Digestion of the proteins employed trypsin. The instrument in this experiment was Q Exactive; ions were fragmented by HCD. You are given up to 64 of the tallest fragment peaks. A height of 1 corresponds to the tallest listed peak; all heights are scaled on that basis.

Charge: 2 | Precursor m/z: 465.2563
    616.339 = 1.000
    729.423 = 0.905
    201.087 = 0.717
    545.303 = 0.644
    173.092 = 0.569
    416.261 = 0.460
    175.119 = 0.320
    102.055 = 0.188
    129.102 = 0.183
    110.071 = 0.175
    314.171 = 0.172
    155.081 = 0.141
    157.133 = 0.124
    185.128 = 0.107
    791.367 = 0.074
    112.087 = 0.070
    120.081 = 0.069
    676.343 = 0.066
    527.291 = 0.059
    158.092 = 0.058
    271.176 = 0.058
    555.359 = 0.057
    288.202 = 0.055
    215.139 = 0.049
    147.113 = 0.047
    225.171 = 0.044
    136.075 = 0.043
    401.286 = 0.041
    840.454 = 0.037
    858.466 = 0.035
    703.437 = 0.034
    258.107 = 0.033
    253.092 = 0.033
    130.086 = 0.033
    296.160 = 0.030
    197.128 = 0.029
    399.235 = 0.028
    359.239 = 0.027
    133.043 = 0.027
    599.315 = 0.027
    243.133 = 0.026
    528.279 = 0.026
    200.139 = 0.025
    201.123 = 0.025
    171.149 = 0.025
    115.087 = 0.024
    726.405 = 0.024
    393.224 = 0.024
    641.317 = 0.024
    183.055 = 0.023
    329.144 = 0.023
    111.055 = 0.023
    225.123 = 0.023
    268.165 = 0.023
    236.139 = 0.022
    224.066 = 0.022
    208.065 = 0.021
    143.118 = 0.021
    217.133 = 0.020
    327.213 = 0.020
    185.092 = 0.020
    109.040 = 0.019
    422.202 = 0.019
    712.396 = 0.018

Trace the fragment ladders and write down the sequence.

The precursor, m/z 465.2563 with charge state 2+, has neutral mass 928.498 Da.

We read the y series from the C-terminus, starting from water plus a proton (19.018):
y1 175.119: +156.101 = R
y2 288.202: +113.083 = L/I
y3 359.239: +71.037 = A
y4 416.261: +57.022 = G
y5 545.303: +129.042 = E
y6 616.339: +71.036 = A
y7 729.423: +113.084 = L/I
y8 858.466: +129.043 = E
Gap from the last y ion to MH+: 71.04 = A

The b ladder begins at 1.007 (a proton) and is read from the N-terminus:
b2 201.087: +200.080 = a gap consistent with A + E
b3 314.171: +113.084 = L/I

The matched peptide reads AELAEGALR and has a calculated mass of 928.498 Da. These steps cannot tell L from I.

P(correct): 99%
Marked peaks:
  102.055 imm E
  112.087 imm R-17
  157.133 int(LA-28)
  158.092 y1-17
  173.092 a2
  175.119 y1
  185.128 int(LA)
  201.087 b2
  215.139 int(EL-28)
  225.123 int(EL-18)
  243.133 int(EL)
  258.107 int(AEG)
  271.176 y2-17
  288.202 y2
  296.160 b3-18
  314.171 b3
  329.144 int(AEGA)
  359.239 y3
  399.235 y4-17
  416.261 y4
  527.291 y5-18
  528.279 y5-17
  545.303 y5
  599.315 y6-17
  616.339 y6
  712.396 y7-17
  729.423 y7
  840.454 y8-18
  858.466 y8